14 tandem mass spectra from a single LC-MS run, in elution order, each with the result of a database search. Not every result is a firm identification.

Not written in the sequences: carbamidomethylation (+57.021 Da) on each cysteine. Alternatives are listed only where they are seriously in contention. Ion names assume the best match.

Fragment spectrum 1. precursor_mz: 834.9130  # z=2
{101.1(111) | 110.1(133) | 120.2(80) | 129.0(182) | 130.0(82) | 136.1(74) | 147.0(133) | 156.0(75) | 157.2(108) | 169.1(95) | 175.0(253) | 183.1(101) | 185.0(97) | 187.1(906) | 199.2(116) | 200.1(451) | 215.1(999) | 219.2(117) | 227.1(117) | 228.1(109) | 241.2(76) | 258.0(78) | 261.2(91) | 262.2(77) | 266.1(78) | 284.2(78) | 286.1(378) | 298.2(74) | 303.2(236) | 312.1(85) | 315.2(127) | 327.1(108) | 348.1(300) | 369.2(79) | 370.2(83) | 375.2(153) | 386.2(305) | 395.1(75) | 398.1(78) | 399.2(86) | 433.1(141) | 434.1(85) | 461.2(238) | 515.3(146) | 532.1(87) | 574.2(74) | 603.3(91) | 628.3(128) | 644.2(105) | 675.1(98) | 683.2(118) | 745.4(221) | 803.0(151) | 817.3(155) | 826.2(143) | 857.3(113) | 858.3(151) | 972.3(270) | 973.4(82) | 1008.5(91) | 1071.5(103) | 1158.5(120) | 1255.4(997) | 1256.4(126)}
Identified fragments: 175.0 = y1, 386.2 = y3, 515.3 = y4, 644.2 = y5, 745.4 = y6, 858.3 = y7, 972.3 = y8, 1071.5 = y9, 1158.5 = y10, 1255.4 = y11, 628.3 = y11^2, 215.1 = b2, 286.1 = b3, 157.2 = y1-H2O, 369.2 = y3-NH3, 1008.5 = b10-NH3, 187.1 = a2, 258.0 = a3, 826.2 = prec-H2O^2, 973.4 = y8 M+1, 1256.4 = y11 M+1
Sequence: DVAQPSVNLTQ[+0.9840]EPNR (98%)
Protein match: Uncharacterized protein (SPN3US_0246, G5DEY9)
Taxon: Salmonella phage

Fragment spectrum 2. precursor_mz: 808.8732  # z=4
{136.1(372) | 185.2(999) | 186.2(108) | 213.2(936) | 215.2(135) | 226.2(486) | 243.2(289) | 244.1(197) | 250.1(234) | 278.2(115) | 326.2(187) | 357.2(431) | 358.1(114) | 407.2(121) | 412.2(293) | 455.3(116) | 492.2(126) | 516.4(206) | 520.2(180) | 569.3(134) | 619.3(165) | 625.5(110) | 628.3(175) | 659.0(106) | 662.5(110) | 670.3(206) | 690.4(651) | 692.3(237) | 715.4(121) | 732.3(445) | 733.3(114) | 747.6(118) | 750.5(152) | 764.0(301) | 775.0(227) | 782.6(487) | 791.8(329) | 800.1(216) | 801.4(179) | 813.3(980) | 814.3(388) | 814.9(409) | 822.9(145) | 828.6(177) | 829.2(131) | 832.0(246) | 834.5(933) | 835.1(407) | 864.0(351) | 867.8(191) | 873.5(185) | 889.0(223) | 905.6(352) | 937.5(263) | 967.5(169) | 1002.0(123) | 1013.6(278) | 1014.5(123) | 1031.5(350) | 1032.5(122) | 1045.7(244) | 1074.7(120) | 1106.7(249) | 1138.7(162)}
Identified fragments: 692.3 = y6, 1031.5 = y9, 516.4 = y9^2, 690.4 = y12^2, 822.9 = y14^2, 937.5 = y16^2, 625.5 = y16^3, 1002.0 = y17^2, 1045.7 = y18^2, 1138.7 = y20^2, 834.5 = y22^3, 889.0 = y23^3, 213.2 = b2, 326.2 = b3, 455.3 = b4, 569.3 = b5, 732.3 = b6, 829.2 = b7, 715.4 = b6-NH3, 185.2 = a2, 801.4 = a7, 136.1 = Y immonium, 733.3 = b6 M+1, 1032.5 = y9 M+1
Sequence: LVIENYPQGESEMVTM[+31.9898]PNHPNKPEM[+15.9949]GSR (75%); or LVIENYPQGESEM[+31.9898]VTMPNHPNKPEM[+15.9949]GSR (10%)

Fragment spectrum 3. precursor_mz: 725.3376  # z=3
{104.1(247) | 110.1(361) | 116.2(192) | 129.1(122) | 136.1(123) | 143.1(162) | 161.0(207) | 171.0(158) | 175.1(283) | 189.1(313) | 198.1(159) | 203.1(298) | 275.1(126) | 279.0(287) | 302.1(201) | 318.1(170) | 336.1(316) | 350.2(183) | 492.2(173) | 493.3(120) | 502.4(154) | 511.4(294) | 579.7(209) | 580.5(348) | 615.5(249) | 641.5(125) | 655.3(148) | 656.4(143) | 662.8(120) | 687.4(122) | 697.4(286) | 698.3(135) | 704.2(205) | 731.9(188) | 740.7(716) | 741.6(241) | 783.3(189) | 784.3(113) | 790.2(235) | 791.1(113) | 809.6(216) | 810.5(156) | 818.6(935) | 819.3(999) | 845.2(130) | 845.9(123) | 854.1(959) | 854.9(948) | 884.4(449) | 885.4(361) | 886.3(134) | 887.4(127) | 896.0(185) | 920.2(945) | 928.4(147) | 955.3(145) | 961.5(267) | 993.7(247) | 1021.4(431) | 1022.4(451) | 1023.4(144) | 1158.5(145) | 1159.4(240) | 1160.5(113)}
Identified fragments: 175.1 = y1, 492.2 = y4, 655.3 = y5, 783.3 = y6, 884.4 = y7, 1021.4 = y8, 511.4 = y8^2, 1158.5 = y9, 579.7 = y9^2, 615.5 = y10^2, 740.7 = y12^2, 790.2 = y13^2, 818.6 = y14^2, 854.1 = y15^2, 189.1 = b2, 336.1 = b3, 580.5 = b16^3, 171.0 = b2-H2O, 318.1 = b3-H2O, 161.0 = a2, 104.1 = M immonium, 110.1 = H immonium, 136.1 = Y immonium, 784.3 = y6 M+1
Sequence: STM[+15.9949]MAGVSYAHHTQYGFLR at M+1 (80%); or STMM[+15.9949]AGVSYAHHTQYGFLR at M+1 (20%)

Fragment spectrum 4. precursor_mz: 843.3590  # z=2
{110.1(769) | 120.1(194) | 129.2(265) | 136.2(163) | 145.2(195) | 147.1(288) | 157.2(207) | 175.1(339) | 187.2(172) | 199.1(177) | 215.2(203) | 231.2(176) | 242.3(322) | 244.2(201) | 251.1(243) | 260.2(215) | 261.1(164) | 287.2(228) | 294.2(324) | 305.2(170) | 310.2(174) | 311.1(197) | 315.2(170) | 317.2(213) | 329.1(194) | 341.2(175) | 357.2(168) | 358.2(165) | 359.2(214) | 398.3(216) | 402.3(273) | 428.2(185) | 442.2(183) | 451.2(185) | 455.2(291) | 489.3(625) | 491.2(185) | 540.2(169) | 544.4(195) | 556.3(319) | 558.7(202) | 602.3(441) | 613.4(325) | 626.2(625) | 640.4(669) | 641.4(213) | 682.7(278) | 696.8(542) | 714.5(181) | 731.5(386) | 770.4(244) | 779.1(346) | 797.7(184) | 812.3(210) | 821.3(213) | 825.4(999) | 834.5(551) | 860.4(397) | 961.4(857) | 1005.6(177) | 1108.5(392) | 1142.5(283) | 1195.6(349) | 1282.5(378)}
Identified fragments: 147.1 = y1, 305.2 = y3, 402.3 = y4, 489.3 = y5, 602.3 = y6, 731.5 = y7, 860.4 = y8, 961.4 = y9, 1108.5 = y10, 1195.6 = y11, 1282.5 = y12, 145.2 = b2, 260.2 = b3, 317.2 = b4, 491.2 = b6, 129.2 = y1-H2O, 231.2 = y2-NH3, 287.2 = y3-H2O, 834.5 = prec-H2O^2, 120.1 = F immonium
Sequence: GSDGSSSFTEELSD[-18.0106]GTK (75%); or GSDGSSSFTEELSDGT[-18.0106]K (10%); or GSDGSSSFTEELS[-18.0106]DGTK (5%)

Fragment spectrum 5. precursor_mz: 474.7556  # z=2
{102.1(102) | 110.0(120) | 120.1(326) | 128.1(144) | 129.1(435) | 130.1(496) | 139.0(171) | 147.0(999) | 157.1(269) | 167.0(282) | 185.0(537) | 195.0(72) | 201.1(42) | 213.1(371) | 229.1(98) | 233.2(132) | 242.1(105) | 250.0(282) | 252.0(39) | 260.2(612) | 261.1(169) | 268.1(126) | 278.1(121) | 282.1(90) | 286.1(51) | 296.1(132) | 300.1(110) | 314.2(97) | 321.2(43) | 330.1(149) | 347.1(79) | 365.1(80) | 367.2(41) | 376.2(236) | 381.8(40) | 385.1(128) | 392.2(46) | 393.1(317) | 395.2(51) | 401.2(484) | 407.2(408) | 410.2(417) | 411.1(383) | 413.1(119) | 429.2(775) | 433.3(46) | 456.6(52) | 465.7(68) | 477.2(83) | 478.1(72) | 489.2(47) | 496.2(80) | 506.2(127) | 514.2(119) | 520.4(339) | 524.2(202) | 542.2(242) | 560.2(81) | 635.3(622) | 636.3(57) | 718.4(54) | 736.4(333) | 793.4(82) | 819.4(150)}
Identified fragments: 147.0 = y1, 260.2 = y2, 407.2 = y3, 520.4 = y4, 635.3 = y5, 736.4 = y6, 793.4 = y7, 213.1 = b2, 314.2 = b3, 429.2 = b4, 542.2 = b5, 129.1 = y1-H2O, 130.1 = y1-NH3, 242.1 = y2-H2O, 718.4 = y6-H2O, 195.0 = b2-H2O, 296.1 = b3-H2O, 524.2 = b5-H2O, 128.1 = a1, 185.0 = a2, 286.1 = a3, 514.2 = a5, 465.7 = prec-H2O^2, 120.1 = F immonium, 636.3 = y5 M+1
Sequence: [+26.0157]-EGTDLFLK (85%)

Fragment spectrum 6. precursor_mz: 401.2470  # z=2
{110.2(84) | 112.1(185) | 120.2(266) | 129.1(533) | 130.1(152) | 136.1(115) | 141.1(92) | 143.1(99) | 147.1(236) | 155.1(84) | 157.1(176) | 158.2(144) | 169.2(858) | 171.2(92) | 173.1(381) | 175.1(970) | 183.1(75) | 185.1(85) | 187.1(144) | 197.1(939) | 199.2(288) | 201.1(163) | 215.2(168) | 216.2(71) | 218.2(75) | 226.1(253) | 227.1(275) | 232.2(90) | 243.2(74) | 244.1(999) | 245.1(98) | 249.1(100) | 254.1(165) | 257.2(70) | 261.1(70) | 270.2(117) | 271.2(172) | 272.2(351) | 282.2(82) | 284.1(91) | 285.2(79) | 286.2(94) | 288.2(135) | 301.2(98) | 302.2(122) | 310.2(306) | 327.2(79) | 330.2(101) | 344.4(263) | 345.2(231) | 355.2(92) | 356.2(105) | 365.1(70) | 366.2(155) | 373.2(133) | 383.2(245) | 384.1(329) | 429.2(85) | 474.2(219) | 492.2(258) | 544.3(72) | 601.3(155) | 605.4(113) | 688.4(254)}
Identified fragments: nothing assigned
Sequence: none found

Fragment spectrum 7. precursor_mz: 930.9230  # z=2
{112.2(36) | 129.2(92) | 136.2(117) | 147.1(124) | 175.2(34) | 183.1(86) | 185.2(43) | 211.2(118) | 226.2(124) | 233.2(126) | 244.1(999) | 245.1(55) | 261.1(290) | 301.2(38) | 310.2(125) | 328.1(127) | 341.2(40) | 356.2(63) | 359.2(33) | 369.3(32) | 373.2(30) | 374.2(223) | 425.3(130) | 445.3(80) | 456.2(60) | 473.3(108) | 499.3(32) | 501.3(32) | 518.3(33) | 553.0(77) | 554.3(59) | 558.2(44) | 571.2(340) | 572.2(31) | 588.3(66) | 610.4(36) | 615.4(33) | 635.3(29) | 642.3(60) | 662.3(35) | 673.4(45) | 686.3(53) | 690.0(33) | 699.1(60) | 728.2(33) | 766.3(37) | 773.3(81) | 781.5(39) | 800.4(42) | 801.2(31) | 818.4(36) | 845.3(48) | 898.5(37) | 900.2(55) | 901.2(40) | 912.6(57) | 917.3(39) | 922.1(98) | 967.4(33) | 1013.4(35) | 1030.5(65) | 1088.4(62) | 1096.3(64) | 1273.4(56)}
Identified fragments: 147.1 = y1, 244.1 = y2, 359.2 = y3, 571.2 = y5, 642.3 = y6, 917.3 = y8, 1088.4 = y10, 261.1 = b2, 374.2 = b3, 473.3 = b4, 588.3 = b5, 773.3 = b7, 129.2 = y1-H2O, 226.2 = y2-H2O, 341.2 = y3-H2O, 1013.4 = y9-H2O, 356.2 = b3-H2O, 233.2 = a2, 445.3 = a4, 922.1 = prec-H2O^2, 572.2 = y5 M+1
Sequence: YPLVDGQGNW[+31.9898]GAPDDPK (90%)

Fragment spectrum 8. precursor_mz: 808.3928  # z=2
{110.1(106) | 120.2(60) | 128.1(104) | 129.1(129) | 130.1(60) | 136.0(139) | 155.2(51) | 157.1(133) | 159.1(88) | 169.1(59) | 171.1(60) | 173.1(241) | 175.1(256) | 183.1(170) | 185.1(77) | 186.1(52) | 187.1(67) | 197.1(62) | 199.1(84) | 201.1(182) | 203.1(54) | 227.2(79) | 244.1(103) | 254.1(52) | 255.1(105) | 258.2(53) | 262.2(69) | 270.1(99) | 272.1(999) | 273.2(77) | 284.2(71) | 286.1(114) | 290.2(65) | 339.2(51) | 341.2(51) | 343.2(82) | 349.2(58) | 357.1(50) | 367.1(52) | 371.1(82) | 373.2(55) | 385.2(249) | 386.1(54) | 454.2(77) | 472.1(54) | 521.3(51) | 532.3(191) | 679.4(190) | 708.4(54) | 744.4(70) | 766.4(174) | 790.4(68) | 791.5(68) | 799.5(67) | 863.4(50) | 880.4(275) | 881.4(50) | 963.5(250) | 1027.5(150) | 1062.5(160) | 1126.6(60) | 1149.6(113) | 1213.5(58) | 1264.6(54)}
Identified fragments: 175.1 = y1, 272.1 = y2, 385.2 = y3, 532.3 = y4, 679.4 = y5, 766.4 = y6, 880.4 = y7, 1027.5 = y8, 1126.6 = y9, 201.1 = b2, 157.1 = y1-H2O, 254.1 = y2-H2O, 255.1 = y2-NH3, 367.1 = y3-H2O, 863.4 = y7-NH3, 183.1 = b2-H2O, 270.1 = b3-H2O, 472.1 = b5-H2O, 173.1 = a2, 799.5 = prec-H2O^2, 881.4 = y7 M+1
Sequence: VTSN[+0.9840]SVM[+15.9949]NSFFIPR (40%)

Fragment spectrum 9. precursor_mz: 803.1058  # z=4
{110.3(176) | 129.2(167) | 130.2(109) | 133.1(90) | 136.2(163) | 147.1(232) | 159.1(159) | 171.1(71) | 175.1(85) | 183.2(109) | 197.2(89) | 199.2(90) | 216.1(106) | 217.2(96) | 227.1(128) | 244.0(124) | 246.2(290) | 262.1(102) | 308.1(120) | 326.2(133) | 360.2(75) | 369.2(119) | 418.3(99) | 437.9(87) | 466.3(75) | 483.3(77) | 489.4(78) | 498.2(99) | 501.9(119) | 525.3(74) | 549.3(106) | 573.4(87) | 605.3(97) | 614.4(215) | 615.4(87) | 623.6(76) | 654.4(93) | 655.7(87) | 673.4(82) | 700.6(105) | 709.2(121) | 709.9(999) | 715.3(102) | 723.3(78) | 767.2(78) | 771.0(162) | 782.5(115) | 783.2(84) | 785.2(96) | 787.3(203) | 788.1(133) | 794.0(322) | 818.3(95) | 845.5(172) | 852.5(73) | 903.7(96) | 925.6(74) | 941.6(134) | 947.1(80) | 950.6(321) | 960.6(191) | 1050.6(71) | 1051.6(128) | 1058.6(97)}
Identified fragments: 147.1 = y1, 246.2 = y2, 418.3 = y4, 614.4 = y6, 960.6 = y10, 549.3 = y11^2, 845.5 = y16^2, 950.6 = y18^2, 1058.6 = y20^2, 308.1 = b2, 498.2 = b8^2, 605.3 = b10^2, 818.3 = b14^2, 783.2 = b6-H2O, 133.1 = a1, 136.2 = Y immonium, 615.4 = y6 M+1
Sequence: CM[+15.9949]QM[+31.9898]AMHGVDTPIDYLNSHGTSTPVGDVK (40%); or CM[+15.9949]QMAM[+31.9898]HGVDTPIDYLNSHGTSTPVGDVK (35%); or CMQM[+31.9898]AM[+15.9949]HGVDTPIDYLNSHGTSTPVGDVK (10%)

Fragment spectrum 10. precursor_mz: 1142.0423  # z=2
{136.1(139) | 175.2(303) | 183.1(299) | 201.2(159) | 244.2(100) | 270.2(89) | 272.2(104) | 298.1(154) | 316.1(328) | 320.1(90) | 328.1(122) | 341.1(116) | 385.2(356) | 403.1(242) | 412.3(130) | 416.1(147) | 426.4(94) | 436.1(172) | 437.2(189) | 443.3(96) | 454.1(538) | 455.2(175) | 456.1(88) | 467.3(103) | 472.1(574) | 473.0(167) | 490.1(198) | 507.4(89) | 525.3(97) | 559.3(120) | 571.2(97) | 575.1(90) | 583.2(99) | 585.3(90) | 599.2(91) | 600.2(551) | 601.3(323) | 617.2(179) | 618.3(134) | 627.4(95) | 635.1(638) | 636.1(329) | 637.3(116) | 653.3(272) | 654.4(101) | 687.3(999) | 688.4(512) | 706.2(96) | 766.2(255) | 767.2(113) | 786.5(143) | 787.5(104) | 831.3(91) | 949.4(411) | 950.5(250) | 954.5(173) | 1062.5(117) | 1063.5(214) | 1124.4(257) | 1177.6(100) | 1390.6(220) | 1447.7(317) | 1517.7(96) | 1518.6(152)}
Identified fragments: 175.2 = y1, 416.1 = y3, 600.2 = y5, 687.3 = y6, 786.5 = y7, 949.4 = y8, 1062.5 = y9, 1177.6 = y10, 1517.7 = y14, 201.2 = b2, 316.1 = b3, 403.1 = b4, 490.1 = b5, 653.3 = b6, 766.2 = b7, 270.2 = y2-H2O, 583.2 = y5-NH3, 183.1 = b2-H2O, 298.1 = b3-H2O, 472.1 = b5-H2O, 635.1 = b6-H2O, 136.1 = Y immonium, 473.0 = b5-H2O M+1, 636.1 = b6-H2O M+1, 654.4 = b6 M+1, 688.4 = y6 M+1, 767.2 = b7 M+1, 950.5 = y8 M+1
Sequence: [+42.0106]-SADSSYLAGPDDIYVSPSQIR (90%)

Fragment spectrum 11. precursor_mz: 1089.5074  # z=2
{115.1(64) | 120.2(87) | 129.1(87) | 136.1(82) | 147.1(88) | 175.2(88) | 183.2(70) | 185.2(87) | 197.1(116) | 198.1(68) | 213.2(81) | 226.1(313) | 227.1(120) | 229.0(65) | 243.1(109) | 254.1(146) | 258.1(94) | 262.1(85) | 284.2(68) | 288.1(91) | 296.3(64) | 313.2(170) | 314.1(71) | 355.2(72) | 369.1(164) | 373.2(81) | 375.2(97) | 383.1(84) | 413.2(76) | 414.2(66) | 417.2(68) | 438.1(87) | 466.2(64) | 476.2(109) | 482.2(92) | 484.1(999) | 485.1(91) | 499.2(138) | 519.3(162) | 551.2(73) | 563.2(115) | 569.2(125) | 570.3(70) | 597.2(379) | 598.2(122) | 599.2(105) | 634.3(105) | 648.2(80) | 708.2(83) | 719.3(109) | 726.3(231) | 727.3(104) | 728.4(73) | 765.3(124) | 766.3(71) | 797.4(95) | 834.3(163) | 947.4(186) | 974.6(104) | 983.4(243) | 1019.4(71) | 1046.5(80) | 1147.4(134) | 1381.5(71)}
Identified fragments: 147.1 = y1, 375.2 = y3, 519.3 = y5, 648.2 = y6, 719.3 = y7, 834.3 = y8, 947.4 = y9, 1046.5 = y10, 1147.4 = y11, 197.1 = b2, 254.1 = b3, 369.1 = b4, 484.1 = b5, 597.2 = b6, 726.3 = b7, 797.4 = b8, 129.1 = y1-H2O, 258.1 = y2-H2O, 466.2 = b5-H2O, 708.2 = b7-H2O, 226.1 = a3, 569.2 = a6, 120.2 = F immonium, 485.1 = b5 M+1, 598.2 = b6 M+1, 727.3 = b7 M+1
Sequence: VN[-17.0265]GDDLEASFTVIDAEGSVEK (70%)

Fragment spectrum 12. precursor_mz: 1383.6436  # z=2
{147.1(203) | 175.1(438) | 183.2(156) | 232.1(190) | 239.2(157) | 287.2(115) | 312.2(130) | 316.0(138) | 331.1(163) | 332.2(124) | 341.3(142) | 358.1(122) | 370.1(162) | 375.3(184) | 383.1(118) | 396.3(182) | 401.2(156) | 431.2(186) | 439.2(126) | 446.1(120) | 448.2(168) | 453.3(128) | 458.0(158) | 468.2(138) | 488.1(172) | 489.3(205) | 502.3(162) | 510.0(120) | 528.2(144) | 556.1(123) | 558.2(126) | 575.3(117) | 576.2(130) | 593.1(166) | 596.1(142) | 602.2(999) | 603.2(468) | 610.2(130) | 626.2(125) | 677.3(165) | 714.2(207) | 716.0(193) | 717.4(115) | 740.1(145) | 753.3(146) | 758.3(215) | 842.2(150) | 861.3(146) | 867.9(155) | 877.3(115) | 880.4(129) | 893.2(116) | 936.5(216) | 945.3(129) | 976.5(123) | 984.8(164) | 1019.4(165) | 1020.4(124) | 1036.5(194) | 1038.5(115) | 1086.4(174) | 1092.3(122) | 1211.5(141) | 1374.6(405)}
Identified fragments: nothing assigned
Sequence: none found

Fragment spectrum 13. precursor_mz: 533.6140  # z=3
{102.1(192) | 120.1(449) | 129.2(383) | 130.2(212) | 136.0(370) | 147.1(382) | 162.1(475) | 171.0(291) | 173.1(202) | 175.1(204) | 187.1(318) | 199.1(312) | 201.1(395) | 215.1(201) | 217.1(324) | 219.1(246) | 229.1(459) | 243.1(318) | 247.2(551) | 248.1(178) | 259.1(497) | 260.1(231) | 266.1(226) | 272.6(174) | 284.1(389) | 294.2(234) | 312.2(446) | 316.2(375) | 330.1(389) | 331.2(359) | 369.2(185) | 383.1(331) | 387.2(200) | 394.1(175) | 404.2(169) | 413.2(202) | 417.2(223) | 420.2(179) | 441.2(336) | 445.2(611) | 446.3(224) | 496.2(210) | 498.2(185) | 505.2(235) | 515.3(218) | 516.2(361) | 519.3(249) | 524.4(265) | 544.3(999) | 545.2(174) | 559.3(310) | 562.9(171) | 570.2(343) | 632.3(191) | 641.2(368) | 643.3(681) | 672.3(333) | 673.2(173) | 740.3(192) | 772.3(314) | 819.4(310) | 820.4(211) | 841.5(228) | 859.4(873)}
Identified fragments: nothing assigned
Sequence: not identified

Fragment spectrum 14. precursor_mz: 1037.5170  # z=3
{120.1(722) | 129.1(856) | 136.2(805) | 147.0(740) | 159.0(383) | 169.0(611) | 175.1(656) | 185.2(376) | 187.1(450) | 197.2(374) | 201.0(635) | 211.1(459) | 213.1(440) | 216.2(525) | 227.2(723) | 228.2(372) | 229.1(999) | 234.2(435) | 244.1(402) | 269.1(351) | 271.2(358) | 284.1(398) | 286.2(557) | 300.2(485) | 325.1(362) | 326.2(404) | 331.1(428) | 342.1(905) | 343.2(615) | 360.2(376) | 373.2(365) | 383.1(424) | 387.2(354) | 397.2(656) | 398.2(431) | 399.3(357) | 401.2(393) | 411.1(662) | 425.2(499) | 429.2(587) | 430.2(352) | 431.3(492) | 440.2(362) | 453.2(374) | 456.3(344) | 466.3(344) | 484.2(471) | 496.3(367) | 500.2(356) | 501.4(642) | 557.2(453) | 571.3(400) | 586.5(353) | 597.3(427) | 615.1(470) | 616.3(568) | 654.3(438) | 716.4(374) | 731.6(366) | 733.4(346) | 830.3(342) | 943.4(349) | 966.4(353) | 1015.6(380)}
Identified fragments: nothing assigned
Sequence: unassigned

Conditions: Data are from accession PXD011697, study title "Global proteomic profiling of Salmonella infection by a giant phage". Taxonomy: Salmonella phage SPN3US. Sample conditions: material: cells; medium: M9CA medium with glucose. Digestion was done with trypsin. These spectra were measured on Orbitrap Fusion Lumos. The fragment scans are low resolution (about ±0.5 m/z).